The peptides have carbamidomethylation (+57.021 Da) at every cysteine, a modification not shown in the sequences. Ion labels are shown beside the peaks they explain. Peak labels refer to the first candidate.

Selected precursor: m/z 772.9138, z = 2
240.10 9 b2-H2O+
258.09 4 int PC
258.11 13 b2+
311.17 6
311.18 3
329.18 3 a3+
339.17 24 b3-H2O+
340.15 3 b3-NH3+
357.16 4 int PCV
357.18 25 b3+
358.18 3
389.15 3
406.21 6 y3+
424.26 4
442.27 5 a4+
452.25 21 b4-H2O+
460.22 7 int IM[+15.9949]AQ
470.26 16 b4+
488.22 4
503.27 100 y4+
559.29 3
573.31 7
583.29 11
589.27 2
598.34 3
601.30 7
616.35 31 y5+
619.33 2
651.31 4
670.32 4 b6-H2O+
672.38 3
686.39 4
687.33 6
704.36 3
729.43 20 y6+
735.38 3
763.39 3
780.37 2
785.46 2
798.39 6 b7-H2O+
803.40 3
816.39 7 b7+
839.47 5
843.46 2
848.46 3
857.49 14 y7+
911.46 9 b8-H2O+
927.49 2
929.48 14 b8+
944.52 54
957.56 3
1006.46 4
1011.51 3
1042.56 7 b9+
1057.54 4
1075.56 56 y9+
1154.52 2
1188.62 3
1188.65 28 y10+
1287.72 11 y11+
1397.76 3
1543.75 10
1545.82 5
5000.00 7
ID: EQVIM[+15.9949]AQILPCVK
Probability: 0.99
Lower-ranked matches: -
Formula: C67H117N17O20S2 | Calculated mass: 1543.8102 Da | Error: +1.8 ppm | Intensity explained: 69% | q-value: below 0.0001 | Stretches of unproven order: E1-Q2, M5-A6, C11-K13

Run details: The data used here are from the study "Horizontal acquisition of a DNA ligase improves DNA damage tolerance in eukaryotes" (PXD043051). Species: Adineta vaga. Experimental condition: material: whole animal soluble protein extract. The proteins underwent trypsin digestion. The mass spectrometer was timsTOF Pro.